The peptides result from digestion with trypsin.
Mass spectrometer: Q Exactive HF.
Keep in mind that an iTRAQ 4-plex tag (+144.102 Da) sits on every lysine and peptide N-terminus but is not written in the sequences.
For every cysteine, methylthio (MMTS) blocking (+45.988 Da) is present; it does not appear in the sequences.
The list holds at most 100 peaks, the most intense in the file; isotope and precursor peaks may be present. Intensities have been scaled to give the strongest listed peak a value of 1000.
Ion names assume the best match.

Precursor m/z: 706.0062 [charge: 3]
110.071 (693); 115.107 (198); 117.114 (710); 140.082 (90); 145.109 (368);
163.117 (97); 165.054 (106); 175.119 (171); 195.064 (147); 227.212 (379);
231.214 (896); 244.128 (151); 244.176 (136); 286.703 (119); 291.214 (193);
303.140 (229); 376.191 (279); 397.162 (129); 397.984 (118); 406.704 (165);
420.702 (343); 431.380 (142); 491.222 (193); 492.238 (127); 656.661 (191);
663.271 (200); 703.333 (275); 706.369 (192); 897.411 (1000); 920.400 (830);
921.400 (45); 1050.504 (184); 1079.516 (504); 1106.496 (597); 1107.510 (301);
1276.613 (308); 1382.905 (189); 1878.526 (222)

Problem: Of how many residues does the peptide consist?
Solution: Its length is 20 residues.

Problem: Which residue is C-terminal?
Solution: It is arginine (R).

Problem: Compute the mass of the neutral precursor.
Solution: 2114.997 Da, which is the difference m/z − 1.00728 multiplied by 3.

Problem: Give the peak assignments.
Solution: 175.119 -> y1 +R; 376.191 -> y3 +NS; 491.222 -> y4 +D; 663.271 -> y6 +GD; 920.400 -> y9 +GSL; 1106.496 -> y11 +SV; 1276.613 -> y13 +GI; 244.176 -> b1 +V; 492.238 -> b3 +VC; 703.333 -> b6 +GPG; 420.702 -> b7^2 +H; 897.411 -> b8 +G; 1079.516 -> b10-18; 244.128 -> internal SVG; 110.071 -> imm(H); 145.109 -> intact tag; 115.107 -> reporter; 117.114 -> reporter; 921.400 -> y9 13C

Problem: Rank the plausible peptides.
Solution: VVCGPGHGISVGSLGDDNSR [very high]

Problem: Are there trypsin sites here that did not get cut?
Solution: Missed sites: 0.

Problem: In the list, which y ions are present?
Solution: y1, y3, y4, y6, y9, y11 and y13.

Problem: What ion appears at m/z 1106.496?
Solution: The signal at m/z 1106.496 corresponds to y11, namely the last 11 residues (SVGSLGDDNSR), charge 1+.

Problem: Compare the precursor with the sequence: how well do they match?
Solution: Against the calculated m/z of 706.0059, the error is +0.4 ppm.